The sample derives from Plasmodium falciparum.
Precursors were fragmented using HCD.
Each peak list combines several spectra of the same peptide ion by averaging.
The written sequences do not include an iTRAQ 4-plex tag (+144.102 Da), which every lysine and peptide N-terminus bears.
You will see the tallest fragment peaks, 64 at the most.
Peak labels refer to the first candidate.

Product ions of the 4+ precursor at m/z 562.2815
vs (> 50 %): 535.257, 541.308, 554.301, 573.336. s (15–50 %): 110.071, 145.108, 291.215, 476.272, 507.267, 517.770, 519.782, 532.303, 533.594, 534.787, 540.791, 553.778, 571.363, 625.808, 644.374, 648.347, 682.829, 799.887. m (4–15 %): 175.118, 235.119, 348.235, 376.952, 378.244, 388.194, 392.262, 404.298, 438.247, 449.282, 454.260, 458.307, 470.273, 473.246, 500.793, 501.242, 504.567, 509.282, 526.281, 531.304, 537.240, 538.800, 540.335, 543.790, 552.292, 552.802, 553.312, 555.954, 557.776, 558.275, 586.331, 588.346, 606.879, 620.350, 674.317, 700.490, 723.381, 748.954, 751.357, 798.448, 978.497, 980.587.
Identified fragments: 175.118 [y1 +R] | 517.770 [y7++] | 625.808 [y9++ +TD] | 682.829 [y10++ +N] | 751.357 [y11++ +H] | 501.242 [y11+++] | 799.887 [y12++ +P] | 533.594 [y12+++] | 388.194 [b2 +EN] | 535.257 [b3 +F] | 648.347 [b4 +I] | 674.317 [y10-NH3++] | 978.497 [b7-H2O] | 507.267 [a3] | 620.350 [a4] | 557.776 [prec-H2O++++] | 110.071 [immonium H] | 145.108 [intact tag]
Putative peptide: ENFIPHNTDNEKTENR
Reliability: firm, 99%
Competing matches: none
Calculated monoisotopic mass: 2245.0967 Da; Explained intensity: 33%; Stretches of unproven order: E1-N2, T8-D9, N10-N15